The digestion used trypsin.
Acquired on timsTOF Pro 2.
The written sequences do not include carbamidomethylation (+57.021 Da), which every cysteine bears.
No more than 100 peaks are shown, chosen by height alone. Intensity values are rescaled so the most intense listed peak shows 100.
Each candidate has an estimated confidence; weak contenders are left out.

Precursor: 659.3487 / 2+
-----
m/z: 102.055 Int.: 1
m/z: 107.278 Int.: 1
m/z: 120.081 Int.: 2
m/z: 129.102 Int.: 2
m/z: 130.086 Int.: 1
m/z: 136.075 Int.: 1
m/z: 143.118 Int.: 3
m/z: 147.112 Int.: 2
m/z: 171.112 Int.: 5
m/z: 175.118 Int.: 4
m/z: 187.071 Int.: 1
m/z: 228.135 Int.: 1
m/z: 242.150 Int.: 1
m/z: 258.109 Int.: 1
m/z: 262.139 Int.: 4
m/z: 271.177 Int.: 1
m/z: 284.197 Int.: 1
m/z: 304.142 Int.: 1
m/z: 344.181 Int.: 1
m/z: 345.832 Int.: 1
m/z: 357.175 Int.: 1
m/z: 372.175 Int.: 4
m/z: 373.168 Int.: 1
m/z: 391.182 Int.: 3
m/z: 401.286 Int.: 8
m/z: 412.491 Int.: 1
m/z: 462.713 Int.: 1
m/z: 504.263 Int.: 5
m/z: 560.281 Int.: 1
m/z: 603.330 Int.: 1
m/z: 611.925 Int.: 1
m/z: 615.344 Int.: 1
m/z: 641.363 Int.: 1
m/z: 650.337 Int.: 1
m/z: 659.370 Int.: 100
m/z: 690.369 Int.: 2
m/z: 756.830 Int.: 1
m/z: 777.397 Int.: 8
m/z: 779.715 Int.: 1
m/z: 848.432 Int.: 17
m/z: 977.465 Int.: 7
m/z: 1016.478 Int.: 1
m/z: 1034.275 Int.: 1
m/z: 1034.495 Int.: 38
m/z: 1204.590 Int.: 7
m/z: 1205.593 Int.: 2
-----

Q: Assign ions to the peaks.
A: 147.11 is y1 +K, 262.14 is y2 +D, 391.18 is y3 +E, 504.26 is y4 +L, 603.33 is y5 +V, 690.37 is y6 +S, 777.40 is y7 +S, 848.43 is y8 +A, 977.47 is y9 +E, 1034.50 is y10 +G, 1204.59 is y12 +GI, 171.11 is b2 +LG, 284.20 is b3 +I, 129.10 is y1-18, 130.09 is y1-17, 373.17 is y3-18, 1016.48 is y10-18, 143.12 is a2, 650.34 is p-18^2+, 187.07 is internal GE, 228.14 is internal GIG, 258.11 is internal GEA, 357.18 is internal GIGE, 102.06 is immonium E, 1205.59 is y12 isotope

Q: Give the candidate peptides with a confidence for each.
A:
  LGIGEASSVLEDK (confident, 99%)

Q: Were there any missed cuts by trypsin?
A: Count: 0.

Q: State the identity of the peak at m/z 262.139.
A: The identity of the m/z 262.139 peak is y2: the last 2 residues (DK), charge 1+.

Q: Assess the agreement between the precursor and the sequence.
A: m/z (calc) = 659.3485; error = +0.4 ppm.